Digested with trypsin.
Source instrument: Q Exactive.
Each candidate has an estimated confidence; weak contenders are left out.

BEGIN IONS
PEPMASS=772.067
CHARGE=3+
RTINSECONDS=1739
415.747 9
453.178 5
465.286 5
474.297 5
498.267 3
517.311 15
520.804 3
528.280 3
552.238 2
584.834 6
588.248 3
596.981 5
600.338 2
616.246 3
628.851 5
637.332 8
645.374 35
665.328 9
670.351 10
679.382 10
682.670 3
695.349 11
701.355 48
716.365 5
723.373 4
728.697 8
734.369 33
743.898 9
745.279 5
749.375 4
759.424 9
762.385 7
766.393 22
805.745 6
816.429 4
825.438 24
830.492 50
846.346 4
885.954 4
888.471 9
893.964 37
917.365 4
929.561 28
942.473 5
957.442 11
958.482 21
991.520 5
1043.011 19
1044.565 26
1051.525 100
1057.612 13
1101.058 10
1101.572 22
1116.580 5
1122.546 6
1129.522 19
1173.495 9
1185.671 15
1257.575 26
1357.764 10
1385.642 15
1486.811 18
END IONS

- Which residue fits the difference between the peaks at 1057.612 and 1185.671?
  Between the peaks lies a gap of 128.059, matching glutamine (Q), for which the residue mass is 128.059.

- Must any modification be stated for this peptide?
  Yes. What should be reported: carbamidomethylation on K14.

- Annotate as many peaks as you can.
  - y4, 517.311
- y5 +Q, 645.374
- y6 +K(+57.02), 830.492
- y6 2+, 415.747
- y7 +V, 929.561
- y7 2+, 465.286
- y8 +Q, 1057.612
- y9 +Q, 1185.671
- y10 2+ +A, 628.851
- y11 +T, 1357.764
- y11 2+, 679.382
- y12 +E, 1486.811
- y12 2+, 743.898
- y13 2+ +Y, 825.438
- y14 2+ +H, 893.964
- y15 2+ +E, 958.482
- y17 2+ +GE, 1051.525
- y17 3+, 701.355
- y18 2+ +V, 1101.058
- y18 3+, 734.369
- b6, 665.328
- b8 +YE, 957.442
- b10 +TA, 1129.522
- b11 +Q, 1257.575
- b12 +Q, 1385.642
- y8-NH3 2+, 520.804
- y9-NH3 2+, 584.834
- y13-H2O 2+, 816.429
- y17-NH3 2+, 1043.011
- a6, 637.332
- precursor-NH3 3+, 766.393
- GEEH internal, 453.178

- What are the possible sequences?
  IVGEEHYETAQQVK(+57.02)QTLQR [90%]